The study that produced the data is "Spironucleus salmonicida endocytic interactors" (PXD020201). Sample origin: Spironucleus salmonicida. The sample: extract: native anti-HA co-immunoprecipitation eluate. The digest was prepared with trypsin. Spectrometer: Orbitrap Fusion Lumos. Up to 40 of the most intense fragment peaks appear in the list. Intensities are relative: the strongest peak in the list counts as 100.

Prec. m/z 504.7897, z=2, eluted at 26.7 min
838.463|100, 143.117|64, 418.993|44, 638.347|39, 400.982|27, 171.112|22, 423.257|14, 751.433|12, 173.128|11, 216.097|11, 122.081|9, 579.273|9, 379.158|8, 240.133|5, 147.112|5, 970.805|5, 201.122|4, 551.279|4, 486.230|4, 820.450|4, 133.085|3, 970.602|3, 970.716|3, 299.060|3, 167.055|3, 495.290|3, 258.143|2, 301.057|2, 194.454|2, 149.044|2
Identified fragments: 147.112 (y1+ +K), 423.257 (y3+ +YL), 638.347 (y5+ +SQ), 751.433 (y6+ +L), 838.463 (y7+ +S), 171.112 (b2+ +AV), 258.143 (b3+ +S), 820.450 (y7-H2O+), 240.133 (b3-H2O+), 143.117 (a2+), 173.128 (int SL-CO), 201.122 (int SL), 216.097 (int SQ), 379.158 (int SQY)
Sequences that fit:
#1 AVSLSQYLK (almost certain)
Mods: none; Molecular formula: C46H77N11O14; Calculated monoisotopic mass: 1007.5651 Da; Error: -0.3 ppm; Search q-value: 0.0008; Source protein: Uncharacterized protein (SS50377_13498, V6LZX8); Residues: 354-362; Organism: Spironucleus salmonicida; Order not fixed by the main ion series: A1-V2, S5-Q6, Y7-L8